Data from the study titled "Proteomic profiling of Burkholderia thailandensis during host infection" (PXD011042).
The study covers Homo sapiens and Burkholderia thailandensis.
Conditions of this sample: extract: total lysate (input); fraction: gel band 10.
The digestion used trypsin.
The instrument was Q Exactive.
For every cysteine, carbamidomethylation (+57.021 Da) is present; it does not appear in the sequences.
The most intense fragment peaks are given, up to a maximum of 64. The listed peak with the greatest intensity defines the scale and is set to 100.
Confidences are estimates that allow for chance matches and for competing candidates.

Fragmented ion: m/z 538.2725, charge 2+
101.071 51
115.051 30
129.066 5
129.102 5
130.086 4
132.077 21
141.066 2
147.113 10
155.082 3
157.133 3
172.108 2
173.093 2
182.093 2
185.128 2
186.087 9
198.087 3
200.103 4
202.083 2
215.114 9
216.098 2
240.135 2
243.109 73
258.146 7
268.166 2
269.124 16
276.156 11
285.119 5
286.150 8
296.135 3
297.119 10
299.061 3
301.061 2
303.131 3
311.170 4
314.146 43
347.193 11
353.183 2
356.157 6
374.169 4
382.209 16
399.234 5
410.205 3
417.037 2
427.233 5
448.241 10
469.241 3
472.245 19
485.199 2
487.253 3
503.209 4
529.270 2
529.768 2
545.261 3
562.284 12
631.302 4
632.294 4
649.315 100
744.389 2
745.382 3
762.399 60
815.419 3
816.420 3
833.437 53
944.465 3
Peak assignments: 147.113 [y1], 276.156 [y2], 347.193 [y3], 448.241 [y4], 562.284 [y5], 649.315 [y6], 762.399 [y7], 833.437 [y8], 115.051 [b2], 243.109 [b3], 314.146 [b4], 427.233 [b5], 129.102 [y1-H2O], 130.086 [y1-NH3], 258.146 [y2-H2O], 545.261 [y5-NH3], 631.302 [y6-H2O], 632.294 [y6-NH3], 744.389 [y7-H2O], 815.419 [y8-H2O], 944.465 [y9-NH3], 472.245 [y9-H2O++], 296.135 [b4-H2O], 297.119 [b4-NH3], 410.205 [b5-NH3], 215.114 [a3], 286.150 [a4], 399.234 [a5], 529.270 [precursor-H2O++], 155.082 [internal TA-H2O], 157.133 [internal AI-CO], 172.108 [internal QA-CO], 173.093 [internal TA], 185.128 [internal AI], 186.087 [internal GQ], 198.087 [internal NT-H2O], 200.103 [internal QA], 202.083 [internal SN], 216.098 [internal NT], 285.119 [internal SNT-H2O], 303.131 [internal SNT], 374.169 [internal SNTA], 101.071 [immonium Q], 529.768 [precursor-H2O++ 13C]
Ranking:
* GGQAISNTAEK - high
Modified residues: none
Formula: C43H74N14O18
Monoisotopic mass: 1074.5306 Da
Precursor error: -0.1 ppm
Intensity explained: 86%
Protein: Entericidin EcnA/B family protein (C7S16_7226, A0AAW9CQZ6)
Location: 32-42
Taxon: Burkholderia thailandensis